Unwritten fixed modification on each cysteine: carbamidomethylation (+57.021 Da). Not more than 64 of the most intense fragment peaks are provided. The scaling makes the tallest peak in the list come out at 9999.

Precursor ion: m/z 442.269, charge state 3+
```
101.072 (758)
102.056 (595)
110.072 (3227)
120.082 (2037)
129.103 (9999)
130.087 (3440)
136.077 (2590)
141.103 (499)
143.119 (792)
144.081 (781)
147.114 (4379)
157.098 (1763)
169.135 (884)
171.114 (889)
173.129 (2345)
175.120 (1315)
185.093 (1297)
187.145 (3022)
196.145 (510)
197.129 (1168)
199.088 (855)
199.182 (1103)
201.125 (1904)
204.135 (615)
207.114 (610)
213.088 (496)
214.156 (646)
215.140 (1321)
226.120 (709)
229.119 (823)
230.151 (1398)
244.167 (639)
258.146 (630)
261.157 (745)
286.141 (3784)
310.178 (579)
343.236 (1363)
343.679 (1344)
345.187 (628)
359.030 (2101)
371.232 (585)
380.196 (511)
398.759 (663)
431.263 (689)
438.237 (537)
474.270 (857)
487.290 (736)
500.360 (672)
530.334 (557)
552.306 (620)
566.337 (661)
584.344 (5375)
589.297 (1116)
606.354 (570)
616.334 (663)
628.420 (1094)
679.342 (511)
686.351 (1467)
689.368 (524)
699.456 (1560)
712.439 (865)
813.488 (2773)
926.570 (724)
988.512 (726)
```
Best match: IGDLITKPGSPVK
Certainty: firm
Chemical formula: C60H105N15O18; Intensity explained: 43%; Backbone bonds with an ion: 10 of 12; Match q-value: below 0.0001; Taxon: Candida albicans; Neutral mass: 1323.785 Da; Order taken from the database: G9-S10, P11-V12
Peak labels:
147.114 y1
343.236 y3
487.290 y5
584.344 y6
712.439 y7
813.488 y8
926.570 y9
606.354 y12^2
171.114 b2
286.141 b3
371.232 b7^2
129.103 y1-H2O
130.087 y1-NH3
566.337 y6-H2O
143.119 a2
258.146 a3
438.237 int(PGSPV)

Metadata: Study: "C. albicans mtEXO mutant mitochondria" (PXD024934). organism=Candida albicans. Conditions of this sample: material: isolated mitochondria; extract: FASP trypsin digest. Protease: trypsin. The fragmentation method was HCD, and the measurements were made on LTQ Orbitrap Elite.